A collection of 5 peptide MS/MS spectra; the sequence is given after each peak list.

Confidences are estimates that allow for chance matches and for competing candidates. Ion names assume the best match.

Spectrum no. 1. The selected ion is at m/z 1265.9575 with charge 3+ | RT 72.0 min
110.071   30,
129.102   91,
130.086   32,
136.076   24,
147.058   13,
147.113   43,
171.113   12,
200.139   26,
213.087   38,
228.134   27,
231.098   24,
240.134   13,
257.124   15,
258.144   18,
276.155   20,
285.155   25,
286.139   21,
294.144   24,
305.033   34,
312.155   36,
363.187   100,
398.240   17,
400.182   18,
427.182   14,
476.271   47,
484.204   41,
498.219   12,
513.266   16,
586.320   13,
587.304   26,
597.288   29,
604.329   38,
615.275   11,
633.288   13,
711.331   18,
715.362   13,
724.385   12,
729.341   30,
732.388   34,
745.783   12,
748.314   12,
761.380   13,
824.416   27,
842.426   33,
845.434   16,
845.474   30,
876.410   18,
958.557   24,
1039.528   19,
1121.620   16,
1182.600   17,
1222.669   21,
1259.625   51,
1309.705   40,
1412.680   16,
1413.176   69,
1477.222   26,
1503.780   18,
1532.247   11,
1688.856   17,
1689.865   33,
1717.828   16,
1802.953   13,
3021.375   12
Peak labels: y1 +K 147.113 | y2 +E 276.155 | y3 +S 363.187 | y4 +L 476.271 | y5 +Q 604.329 | y6 +Q 732.388 | y7 +L 845.474 | y8 +L 958.557 | y9 +Y 1121.620 | y10 +T 1222.669 | y11 +S 1309.705 | y13 +GH 1503.780 | y16 +GGA 1688.856 | y26++ 1412.680 | b2 +ET 231.098 | b7 729.341 | b8 +I 842.426 | b11 +KPD 1182.600 | b16 1717.828 | y1-H2O 129.102 | y1-NH3 130.086 | y2-H2O 258.144 | y5-H2O 586.320 | y5-NH3 587.304 | y6-NH3 715.362 | b2-H2O 213.087 | b3-H2O 312.155 | b4-H2O 427.182 | b5-H2O 484.204 | b6-H2O 597.288 | b7-H2O 711.331 | b8-H2O 824.416 | precursor-NH3+++ 1259.625 | internal-GL 171.113 | internal-LN-CO 200.139 | internal-LN 228.134 | internal-QQ 257.124 | internal-GLN 285.155 | internal-DGL 286.139 | internal-GLNI 398.240 | internal-DGLN 400.182 | internal-PDGTYV 633.288 | imm(H) 110.071 | imm(Y) 136.076 | y26++ iso1 1413.176 | y16 iso1 1689.865
Peptide call: ETVDGLNIKPDGTYVDC[+71.0371]TLGGAGHSTYLLQQLSEK with an M+2 precursor, fairly high
Protein: Ribosomal RNA small subunit methyltransferase H (rsmH, Q07876); Observed mass: 3794.851 Da (M+2 peak)

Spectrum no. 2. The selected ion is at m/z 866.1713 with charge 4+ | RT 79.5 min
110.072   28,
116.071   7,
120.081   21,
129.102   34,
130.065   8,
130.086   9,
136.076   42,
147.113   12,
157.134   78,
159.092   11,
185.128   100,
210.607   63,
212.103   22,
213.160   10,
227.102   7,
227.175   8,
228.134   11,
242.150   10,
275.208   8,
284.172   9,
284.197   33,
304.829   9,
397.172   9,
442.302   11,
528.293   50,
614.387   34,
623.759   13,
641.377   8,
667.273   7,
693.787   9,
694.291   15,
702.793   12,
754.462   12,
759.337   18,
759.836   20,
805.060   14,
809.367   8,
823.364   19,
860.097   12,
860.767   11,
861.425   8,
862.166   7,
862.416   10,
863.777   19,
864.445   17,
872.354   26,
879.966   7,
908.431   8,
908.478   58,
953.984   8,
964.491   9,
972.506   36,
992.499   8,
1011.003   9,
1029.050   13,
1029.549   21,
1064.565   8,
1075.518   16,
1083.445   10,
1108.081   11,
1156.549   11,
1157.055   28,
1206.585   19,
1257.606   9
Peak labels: y1 +K 147.113 | y2 +K 275.208 | y5 +PEI 614.387 | y15++ 879.966 | y16++ +G 908.478 | y17++ +Q 972.506 | y18++ +L 1029.050 | y19++ +A 1064.565 | y20++ +S 1108.081 | y23+++ +PNY 863.777 | b8 872.354 | b10 +PN 1083.445 | b11++ +Y 623.759 | b12++ +S 667.273 | b13++ +A 702.793 | b14++ +L 759.337 | b15++ +Q 823.364 | y1-H2O 129.102 | y1-NH3 130.086 | b13-H2O++ 693.787 | precursor-H2O++++ 861.425 | imm(H) 110.072 | imm(F) 120.081 | imm(Y) 136.076 | b13-H2O++ iso1 694.291 | b14++ iso1 759.836 | y18++ iso1 1029.549
Peptide call: GSDEQHFAPNYSALQGLDLAFNDQIDPEIKK with an M+1 precursor, fairly high
Mods: none; Formula: C153H230N40O52; Share of listed intensity explained: 43%; Protein: Protein DltD (dltD, P39578); Observed mass: 3460.656 Da (M+1 peak)

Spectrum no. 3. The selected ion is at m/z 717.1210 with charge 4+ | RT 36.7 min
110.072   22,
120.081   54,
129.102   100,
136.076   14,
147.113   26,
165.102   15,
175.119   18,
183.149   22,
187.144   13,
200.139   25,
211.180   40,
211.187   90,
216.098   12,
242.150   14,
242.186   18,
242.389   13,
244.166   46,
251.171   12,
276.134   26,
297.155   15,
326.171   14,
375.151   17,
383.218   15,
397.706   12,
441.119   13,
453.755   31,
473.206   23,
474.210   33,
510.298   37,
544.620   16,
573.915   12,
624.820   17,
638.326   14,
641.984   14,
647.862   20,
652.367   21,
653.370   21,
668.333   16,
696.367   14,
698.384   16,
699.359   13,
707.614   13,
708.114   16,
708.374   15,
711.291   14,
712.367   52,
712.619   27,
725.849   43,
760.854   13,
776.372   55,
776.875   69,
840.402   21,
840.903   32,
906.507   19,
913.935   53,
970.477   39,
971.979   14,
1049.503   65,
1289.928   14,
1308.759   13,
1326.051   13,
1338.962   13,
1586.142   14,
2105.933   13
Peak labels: y1 +R 175.119 | y5 638.326 | y9 1049.503 | y11++ +AK 624.820 | y13++ +SD 725.849 | y14++ +T 776.372 | y15++ +Q 840.402 | y16++ +F 913.935 | y17++ +L 970.477 | b2 +LK 242.186 | b6-H2O 696.367 | b7-NH3++ 397.706 | b8-H2O 906.507 | b8-H2O++ 453.755 | b9-H2O++ 510.298 | b11-H2O++ 647.862 | b12-H2O++ 698.384 | precursor-NH3++++ 712.367 | internal-TSDA 375.151 | imm(F) 120.081 | imm(Y) 136.076 | precursor-NH3++++ iso1 712.619 | y14++ iso1 776.875 | y15++ iso1 840.903
Peptide call: LKQETNPLLFQTSDAKPANESYNVR with an M+2 precursor, fairly high
Mods: none; Formula: C125H199N35O42; Share of listed intensity explained: 47%; Protein: Putative lipoprotein YerB (yerB, O34968); Observed mass: 2864.455 Da (M+2 peak)

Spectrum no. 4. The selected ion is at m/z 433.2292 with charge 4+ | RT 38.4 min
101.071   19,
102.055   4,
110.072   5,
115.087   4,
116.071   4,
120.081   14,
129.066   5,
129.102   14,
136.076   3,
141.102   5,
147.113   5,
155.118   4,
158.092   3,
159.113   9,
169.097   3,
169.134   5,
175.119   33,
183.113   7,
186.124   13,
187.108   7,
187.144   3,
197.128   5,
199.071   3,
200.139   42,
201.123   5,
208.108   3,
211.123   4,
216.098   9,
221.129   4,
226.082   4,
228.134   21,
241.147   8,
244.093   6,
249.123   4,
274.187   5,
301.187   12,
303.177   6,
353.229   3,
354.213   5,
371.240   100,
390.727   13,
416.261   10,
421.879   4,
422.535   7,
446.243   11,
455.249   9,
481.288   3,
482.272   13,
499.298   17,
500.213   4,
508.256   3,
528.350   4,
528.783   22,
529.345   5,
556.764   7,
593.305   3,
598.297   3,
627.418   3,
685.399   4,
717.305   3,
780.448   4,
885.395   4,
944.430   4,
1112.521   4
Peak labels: y1 +R 175.119 | y2 +V 274.187 | y3 +P 371.240 | y3++ 186.124 | y4 +Q 499.298 | y6 +SV 685.399 | b2 +NL 228.134 | b9 944.430 | y1-NH3 158.092 | y3-H2O 353.229 | y3-NH3 354.213 | y4-H2O 481.288 | y4-NH3 482.272 | b11-H2O 1112.521 | b11-H2O++ 556.764 | a2 200.139 | internal-SV-CO 159.113 | internal-SV-H2O 169.097 | internal-PV-CO 169.134 | internal-SV 187.108 | internal-PV 197.128 | imm(Q) 101.071
Peptide call: NLDDGKVDSVSVQPVR with an M+2 precursor, fairly high
Mods: none; Formula: C72H122N22O27; Share of listed intensity explained: 56%; Protein: ATP-dependent zinc metalloprotease FtsH (ftsH, P37476); Observed mass: 1728.888 Da (M+2 peak)

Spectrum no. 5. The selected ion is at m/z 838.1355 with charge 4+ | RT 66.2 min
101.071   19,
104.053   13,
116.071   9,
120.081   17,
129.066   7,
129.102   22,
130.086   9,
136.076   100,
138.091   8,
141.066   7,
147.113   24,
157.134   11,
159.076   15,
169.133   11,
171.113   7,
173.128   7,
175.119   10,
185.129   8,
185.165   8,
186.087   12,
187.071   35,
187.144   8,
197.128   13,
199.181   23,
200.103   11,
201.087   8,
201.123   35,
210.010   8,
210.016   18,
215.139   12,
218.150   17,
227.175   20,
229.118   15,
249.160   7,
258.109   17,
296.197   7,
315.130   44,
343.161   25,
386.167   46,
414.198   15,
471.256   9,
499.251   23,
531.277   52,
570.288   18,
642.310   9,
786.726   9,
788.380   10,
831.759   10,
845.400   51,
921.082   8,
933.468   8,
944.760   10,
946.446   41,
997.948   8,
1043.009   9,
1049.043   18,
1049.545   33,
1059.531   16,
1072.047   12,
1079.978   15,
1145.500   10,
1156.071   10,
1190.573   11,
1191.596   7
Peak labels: y1 +K 147.113 | y2 +A 218.150 | y5 +PSE 531.277 | y7 +EQ 788.380 | y8 +G 845.400 | y9 +T 946.446 | y10 +L 1059.531 | y11 +M 1190.573 | b2 +GE 187.071 | b3 +Q 315.130 | b4 +A 386.167 | b5 +I 499.251 | b6 +A 570.288 | b18++ 997.948 | y1-H2O 129.102 | y1-NH3 130.086 | y2-NH3 201.123 | y6-NH3 642.310 | y8-H2O++ 414.198 | a2 159.076 | a5 471.256 | internal-AI-CO 157.134 | internal-AI 185.129 | internal-LT-CO 187.144 | internal-LT-H2O 197.128 | internal-QA 200.103 | internal-EA 201.087 | internal-LT 215.139 | internal-VE 229.118 | internal-EQ 258.109 | internal-VEN 343.161 | imm(Q) 101.071 | imm(M) 104.053 | imm(Y) 136.076
Peptide call: GEQAIAPSSQYGHVENYYYMLTGEQPSEAK with an M+2 precursor, high
Mods: none; Formula: C147H215N37O51S; Share of listed intensity explained: 69%; Protein: Citrate synthase 1 (citA, P39119); Observed mass: 3348.513 Da (M+2 peak)

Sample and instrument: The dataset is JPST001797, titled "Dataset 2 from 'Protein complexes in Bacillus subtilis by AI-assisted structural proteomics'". The sample was taken from Bacillus subtilis subsp. subtilis str. 168. Whole-cell crosslinking mass spectrometry maps protein-protein interactions in Bacillus subtilis. Cells were crosslinked in suspension with the cleavable crosslinker DSSO, lysed, and this dataset covers the cell debris (insoluble) proteome, digested, enriched and fractionated by strong cation exchange and peptide size exclusion chromatography. Interactions were used to validate AlphaFold-Multimer structural models. Digestion of the proteins employed trypsin. Spectra were acquired on Q Exactive HF.